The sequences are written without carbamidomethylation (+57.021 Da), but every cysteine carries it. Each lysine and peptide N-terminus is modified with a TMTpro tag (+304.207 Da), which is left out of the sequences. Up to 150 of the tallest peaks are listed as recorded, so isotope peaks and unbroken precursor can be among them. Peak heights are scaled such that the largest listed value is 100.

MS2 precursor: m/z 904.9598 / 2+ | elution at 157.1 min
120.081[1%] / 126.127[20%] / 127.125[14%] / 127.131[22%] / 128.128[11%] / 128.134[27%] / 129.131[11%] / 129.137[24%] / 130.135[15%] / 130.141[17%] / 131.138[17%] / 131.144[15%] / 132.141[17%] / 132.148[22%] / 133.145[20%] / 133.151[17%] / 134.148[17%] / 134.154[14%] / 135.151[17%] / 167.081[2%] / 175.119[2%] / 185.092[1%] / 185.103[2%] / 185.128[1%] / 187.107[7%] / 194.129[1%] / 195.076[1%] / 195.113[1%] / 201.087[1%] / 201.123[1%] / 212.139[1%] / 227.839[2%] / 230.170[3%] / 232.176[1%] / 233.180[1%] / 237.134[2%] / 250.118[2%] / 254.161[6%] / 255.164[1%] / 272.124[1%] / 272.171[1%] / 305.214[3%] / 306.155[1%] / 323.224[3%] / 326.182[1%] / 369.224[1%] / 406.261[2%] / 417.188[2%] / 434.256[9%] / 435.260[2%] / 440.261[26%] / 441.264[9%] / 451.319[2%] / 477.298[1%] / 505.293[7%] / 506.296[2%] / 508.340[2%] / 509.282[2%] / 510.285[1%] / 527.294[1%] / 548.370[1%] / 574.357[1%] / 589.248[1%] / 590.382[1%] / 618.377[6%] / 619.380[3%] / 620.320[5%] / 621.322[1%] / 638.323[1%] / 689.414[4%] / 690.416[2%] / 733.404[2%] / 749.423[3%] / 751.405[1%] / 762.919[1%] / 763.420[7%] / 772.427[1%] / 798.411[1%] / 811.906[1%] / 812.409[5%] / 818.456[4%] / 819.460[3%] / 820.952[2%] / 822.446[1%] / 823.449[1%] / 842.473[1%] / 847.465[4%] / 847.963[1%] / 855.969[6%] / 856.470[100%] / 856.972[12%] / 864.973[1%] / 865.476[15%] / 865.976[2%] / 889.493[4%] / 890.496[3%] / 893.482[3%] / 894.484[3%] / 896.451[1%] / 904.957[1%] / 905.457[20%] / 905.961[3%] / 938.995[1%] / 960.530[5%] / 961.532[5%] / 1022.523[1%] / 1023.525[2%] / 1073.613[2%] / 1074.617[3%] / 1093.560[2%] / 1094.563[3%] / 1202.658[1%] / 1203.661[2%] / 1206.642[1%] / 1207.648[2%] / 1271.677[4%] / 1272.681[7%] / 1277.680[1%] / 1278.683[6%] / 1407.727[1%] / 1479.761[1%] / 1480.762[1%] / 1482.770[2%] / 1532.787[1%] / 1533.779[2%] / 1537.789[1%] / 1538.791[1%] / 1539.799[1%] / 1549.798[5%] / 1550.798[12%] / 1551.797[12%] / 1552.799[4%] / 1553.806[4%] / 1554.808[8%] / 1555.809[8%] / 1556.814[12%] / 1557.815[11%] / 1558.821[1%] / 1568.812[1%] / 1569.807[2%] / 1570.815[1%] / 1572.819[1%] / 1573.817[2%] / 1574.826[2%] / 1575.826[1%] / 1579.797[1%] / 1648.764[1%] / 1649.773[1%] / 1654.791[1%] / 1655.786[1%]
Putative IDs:
1. EALAEAALES[+79.9663]PRPA (99%)
Formula: C69[13C]7H127N18[15N]2O28P; Precursor error: +0.5 ppm; Bonds covered: 11 of 13; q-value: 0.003; Precursor neutral mass: 1807.905 Da; Cleavage: one end was not made by the enzyme; Residues the ladder does not order: P11-R12, P13-A14
Peak assignments: 187.107 [y2]; 440.261 [y4]; 434.256 [b1]; 505.293 [b2]; 618.377 [b3]; 689.414 [b4]; 818.456 [b5]; 889.493 [b6]; 960.530 [b7]; 1073.613 [b8]; 1202.658 [b9]; 811.906 [b12(2+)]; 326.182 [y3-17]; 509.282 [y5-98]; 589.248 [y5-18]; 638.323 [y6-98]; 751.405 [y7-98]; 822.446 [y8-98]; 893.482 [y9-98]; 1022.523 [y10-98]; 1093.560 [y11-98]; 1206.642 [y12-98]; 1277.680 [y13-98]; 1271.677 [b10-98]; 762.919 [b12-98(2+)]; 406.261 [a1]; 477.298 [a2]; 590.382 [a3]; 855.969 [p-98(2+)]; 896.451 [p-17(2+)]; 904.957 [p(2+)]; 272.124 [int(AEA)]; 305.214 [intact tag]; 126.127 [tag reporter]; 127.125 [tag reporter]; 127.131 [tag reporter]; 128.128 [tag reporter]; 128.134 [tag reporter]; 129.131 [tag reporter]; 129.137 [tag reporter]; 130.135 [tag reporter]; 130.141 [tag reporter]; 131.138 [tag reporter]; 131.144 [tag reporter]; 132.141 [tag reporter]; 132.148 [tag reporter]; 133.145 [tag reporter]; 133.151 [tag reporter]; 134.148 [tag reporter]; 134.154 [tag reporter]; 135.151 [tag reporter]; 435.260 [b1 isotope]; 441.264 [y4 isotope]; 506.296 [b2 isotope]; 510.285 [y5-98 isotope]; 619.380 [b3 isotope]; 690.416 [b4 isotope]; 819.460 [b5 isotope]; 823.449 [y8-98 isotope]; 890.496 [b6 isotope]; 894.484 [y9-98 isotope]; 961.532 [b7 isotope]; 1203.661 [b9 isotope]

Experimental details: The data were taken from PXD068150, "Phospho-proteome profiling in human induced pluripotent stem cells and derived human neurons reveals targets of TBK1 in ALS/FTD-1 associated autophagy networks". Sample source (organism): Homo sapiens. Recorded for this sample: method: TMTpro 18-plex, Orbitrap HCD MS2. The proteins underwent trypsin digestion. The technique used to fragment the peptides was HCD.